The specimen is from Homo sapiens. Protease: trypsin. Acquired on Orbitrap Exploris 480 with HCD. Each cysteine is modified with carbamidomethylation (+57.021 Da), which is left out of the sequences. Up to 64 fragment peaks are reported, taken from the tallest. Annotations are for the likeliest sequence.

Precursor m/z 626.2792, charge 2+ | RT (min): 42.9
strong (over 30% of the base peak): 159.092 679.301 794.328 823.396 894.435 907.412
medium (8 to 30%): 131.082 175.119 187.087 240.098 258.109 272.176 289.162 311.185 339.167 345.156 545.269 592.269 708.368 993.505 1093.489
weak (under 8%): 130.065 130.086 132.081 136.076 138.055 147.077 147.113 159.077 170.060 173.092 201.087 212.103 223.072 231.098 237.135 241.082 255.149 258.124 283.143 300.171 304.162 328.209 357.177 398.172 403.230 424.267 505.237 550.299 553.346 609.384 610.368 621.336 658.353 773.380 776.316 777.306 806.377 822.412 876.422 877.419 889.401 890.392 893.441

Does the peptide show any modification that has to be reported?
No, none to report.

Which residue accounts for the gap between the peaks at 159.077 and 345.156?
The gap equals 186.079 and corresponds to tryptophan (W), which has a residue mass of 186.079.

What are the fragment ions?
* 131.08 = a(2)
* 159.08 = b(2)
* 159.09 = imm W
* 175.12 = y(1)
* 258.12 = int. AW
* 272.18 = int. WL-CO
* 289.16 = y(2)
* 300.17 = int. WL
* 345.16 = b(3)
* 505.24 = y(4)
* 592.27 = y(5)
* 679.30 = y(6)
* 776.32 = y(7)-H2O
* 777.31 = y(7)-NH3
* 794.33 = y(7)
* 889.40 = y(8)-H2O
* 890.39 = y(8)-NH3
* 907.41 = y(8)
* 1093.49 = y(9)

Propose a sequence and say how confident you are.
SAWLDSSSENR - 90%

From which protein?
Mitochondrial antiviral-signaling protein (MAVS, Q7Z434), residues 402 to 412.

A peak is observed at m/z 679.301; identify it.
Peak at m/z 679.301, assigned y(6): the last 6 residues (SSSENR), charge 1+.

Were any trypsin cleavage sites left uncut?
No.

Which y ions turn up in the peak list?
y1, y2, y4, y5, y6, y7, y8 and y9.